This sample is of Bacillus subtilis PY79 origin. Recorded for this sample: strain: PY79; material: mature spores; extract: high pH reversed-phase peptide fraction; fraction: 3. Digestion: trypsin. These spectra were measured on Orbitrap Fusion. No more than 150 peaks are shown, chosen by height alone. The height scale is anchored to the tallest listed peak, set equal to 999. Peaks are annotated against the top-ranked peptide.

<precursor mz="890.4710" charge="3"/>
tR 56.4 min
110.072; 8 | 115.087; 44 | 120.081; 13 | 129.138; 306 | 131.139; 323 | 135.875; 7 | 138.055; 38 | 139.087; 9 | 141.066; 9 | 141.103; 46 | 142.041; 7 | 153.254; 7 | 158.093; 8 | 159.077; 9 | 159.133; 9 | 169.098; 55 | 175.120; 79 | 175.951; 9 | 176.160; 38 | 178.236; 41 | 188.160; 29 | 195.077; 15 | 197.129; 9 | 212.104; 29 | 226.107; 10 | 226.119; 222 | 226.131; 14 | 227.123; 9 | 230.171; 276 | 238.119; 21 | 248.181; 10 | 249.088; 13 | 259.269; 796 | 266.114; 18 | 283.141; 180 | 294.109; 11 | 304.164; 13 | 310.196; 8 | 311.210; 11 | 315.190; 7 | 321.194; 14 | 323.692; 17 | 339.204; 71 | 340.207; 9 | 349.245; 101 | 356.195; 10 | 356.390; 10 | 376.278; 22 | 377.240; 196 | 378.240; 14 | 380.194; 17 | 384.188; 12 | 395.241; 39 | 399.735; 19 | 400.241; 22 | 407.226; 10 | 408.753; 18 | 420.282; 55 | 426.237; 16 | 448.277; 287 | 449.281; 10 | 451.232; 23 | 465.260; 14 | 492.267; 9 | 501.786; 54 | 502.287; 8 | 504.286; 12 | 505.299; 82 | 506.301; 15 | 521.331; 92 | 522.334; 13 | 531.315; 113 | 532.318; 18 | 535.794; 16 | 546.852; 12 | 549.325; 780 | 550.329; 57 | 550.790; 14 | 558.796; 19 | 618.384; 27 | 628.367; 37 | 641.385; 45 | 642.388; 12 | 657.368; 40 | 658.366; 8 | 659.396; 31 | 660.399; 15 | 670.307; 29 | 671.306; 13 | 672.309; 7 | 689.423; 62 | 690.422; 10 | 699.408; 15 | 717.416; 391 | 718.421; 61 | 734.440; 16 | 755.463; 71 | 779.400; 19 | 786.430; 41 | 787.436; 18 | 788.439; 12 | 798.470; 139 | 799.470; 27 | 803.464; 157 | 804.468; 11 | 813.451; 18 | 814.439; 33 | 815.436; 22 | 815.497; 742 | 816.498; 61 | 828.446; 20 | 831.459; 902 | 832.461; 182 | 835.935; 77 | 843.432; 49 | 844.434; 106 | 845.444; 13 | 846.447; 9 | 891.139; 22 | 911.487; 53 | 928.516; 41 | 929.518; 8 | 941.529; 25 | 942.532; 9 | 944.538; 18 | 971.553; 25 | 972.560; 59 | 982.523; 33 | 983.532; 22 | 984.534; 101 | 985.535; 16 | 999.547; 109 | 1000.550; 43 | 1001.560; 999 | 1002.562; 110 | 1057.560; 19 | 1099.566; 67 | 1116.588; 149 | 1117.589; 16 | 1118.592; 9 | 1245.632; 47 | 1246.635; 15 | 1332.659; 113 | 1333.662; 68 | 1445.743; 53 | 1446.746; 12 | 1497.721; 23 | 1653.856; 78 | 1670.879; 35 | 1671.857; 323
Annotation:
mz,ion
175.120,y1 +R
304.164,y2 +E
815.497,y5 +PGK(tmt)
944.538,y6 +E
1001.560,y7 +G
1116.588,y8 +N(deam)
558.796,y8(2+)
1245.632,y9 +E
1332.659,y10 +S
1445.743,y11 +L
835.935,y13(2+) +PQ
377.240,b1 +(tmt)-F
448.277,b2 +A
549.325,b3 +T
717.416,b5 +PA
831.459,b6 +N
928.516,b7 +P
999.547,b8 +A
158.093,y1-NH3
798.470,y5-NH3
399.735,y5-NH3(2+)
984.534,y7-NH3
1099.566,y8-NH3
531.315,b3-H2O
628.367,b4-H2O
699.408,b5-H2O
813.451,b6-H2O
814.439,b6-NH3
911.487,b7-NH3
982.523,b8-NH3
349.245,a1
420.282,a2
521.331,a3
689.423,a5
803.464,a6
971.553,a8
141.103,int(PA-CO)
169.098,int(PA)
212.104,int(NP)
226.119,int(PQ)
283.141,int(PAN)
339.204,int(PQL)
380.194,int(PANP)
384.188,int(TPAN)
426.237,int(PQLS)
451.232,int(PANPA)
641.385,int(EPGK(tmt))
670.307,int(PQLSEN(deam))
120.081,imm F
230.171,tag ion
129.138,reporter
131.139,reporter
227.123,int(PQ) isotope
340.207,int(PQL) isotope
378.240,b1 isotope
449.281,b2 isotope
522.334,a3 isotope
532.318,b3-H2O isotope
550.329,b3 isotope
642.388,int(EPGK(tmt)) isotope
671.306,int(PQLSEN(deam)) isotope
672.309,int(PQLSEN(deam)) 2nd isotope
690.422,a5 isotope
718.421,b5 isotope
799.470,y5-NH3 isotope
804.468,a6 isotope
815.436,b6-NH3 isotope
816.498,y5 isotope
832.461,b6 isotope
929.518,b7 isotope
983.532,b8-NH3 isotope
985.535,y7-NH3 isotope
1000.550,b8 isotope
1002.562,y7 isotope
1117.589,y8 isotope
1118.592,y8 2nd isotope
1246.635,y9 isotope
1333.662,y10 isotope
1446.746,y11 isotope
Plausible peptides:
1) (tmt)-FATPANPAPQLSEN(deam)GEPGK(tmt)ER (99%)
PTMs: a TMT 6/10/11-plex tag on the N-terminus, deamidation on N14 and a TMT 6/10/11-plex tag on K19
Theoretical neutral mass: 2668.3862 Da
Precursor mass error: +1.8 ppm
Explained intensity: 76%
Protein: GTPase Obg (obg, P20964)
Location: 129-149
Measured neutral mass: 2668.391 Da
Order taken from the database: P4-A5, P9-Q10, P17-K19